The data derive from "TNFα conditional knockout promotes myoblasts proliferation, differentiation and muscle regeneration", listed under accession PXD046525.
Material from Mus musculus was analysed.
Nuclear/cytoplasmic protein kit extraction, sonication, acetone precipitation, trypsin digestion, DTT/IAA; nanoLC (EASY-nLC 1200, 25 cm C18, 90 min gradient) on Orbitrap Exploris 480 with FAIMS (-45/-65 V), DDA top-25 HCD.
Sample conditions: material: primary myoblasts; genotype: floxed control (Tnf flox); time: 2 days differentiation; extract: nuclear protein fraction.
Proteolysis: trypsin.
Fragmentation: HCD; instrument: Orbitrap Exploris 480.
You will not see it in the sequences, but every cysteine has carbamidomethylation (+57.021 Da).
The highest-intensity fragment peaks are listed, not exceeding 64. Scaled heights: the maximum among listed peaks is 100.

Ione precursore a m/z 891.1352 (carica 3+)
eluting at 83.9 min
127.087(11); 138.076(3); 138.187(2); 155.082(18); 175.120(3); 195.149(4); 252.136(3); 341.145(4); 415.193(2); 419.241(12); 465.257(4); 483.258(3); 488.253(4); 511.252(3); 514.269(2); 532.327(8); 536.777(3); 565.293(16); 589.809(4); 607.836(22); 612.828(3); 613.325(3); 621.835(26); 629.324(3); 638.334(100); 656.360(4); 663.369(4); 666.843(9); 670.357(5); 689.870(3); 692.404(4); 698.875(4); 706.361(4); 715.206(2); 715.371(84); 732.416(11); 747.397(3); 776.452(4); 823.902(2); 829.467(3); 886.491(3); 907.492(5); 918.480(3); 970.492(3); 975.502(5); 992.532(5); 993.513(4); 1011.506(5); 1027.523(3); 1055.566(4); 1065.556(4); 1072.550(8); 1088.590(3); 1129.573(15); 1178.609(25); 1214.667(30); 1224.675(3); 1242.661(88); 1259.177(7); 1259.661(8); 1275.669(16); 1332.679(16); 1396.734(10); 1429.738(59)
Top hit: GPPGRPGLPGADGLPGPP[Oxidation]GTMLMLPFR [0.70]; alternatively GPPGRPGLPGADGLPGPPGTM[Oxidation]LMLPFR [0.30]
Too few site-determining ions to place the modification firmly.
Neutral mass: 2670.384 Da
Peak annotations for the leading candidate: 175.120 y1, 419.241 y3, 532.327 y4, 663.369 y5, 776.452 y6, 907.492 y7, 1065.556 y9, 1178.609 y10, 589.809 y10^2, 1275.669 y11, 638.334 y11^2, 1332.679 y12, 666.843 y12^2, 1429.738 y13, 715.371 y13^2, 970.492 y19^2, 1259.177 y25^2, 155.082 b2, 252.136 b3, 465.257 b5, 732.416 b8, 829.467 b9, 886.491 b10, 1072.550 b12, 536.777 b12^2, 1129.573 b13, 565.293 b13^2, 1242.661 b14, 621.835 b14^2, 670.357 b15^2, 1396.734 b16, 698.875 b16^2, 747.397 b17^2, 629.324 y11-H2O^2, 706.361 y13-H2O^2, 612.828 b14-H2O^2, 613.325 b14-NH3^2, 689.870 b16-H2O^2, 127.087 a2, 1214.667 a14, 341.145 int(PGAD), 511.252 int(PGADGL)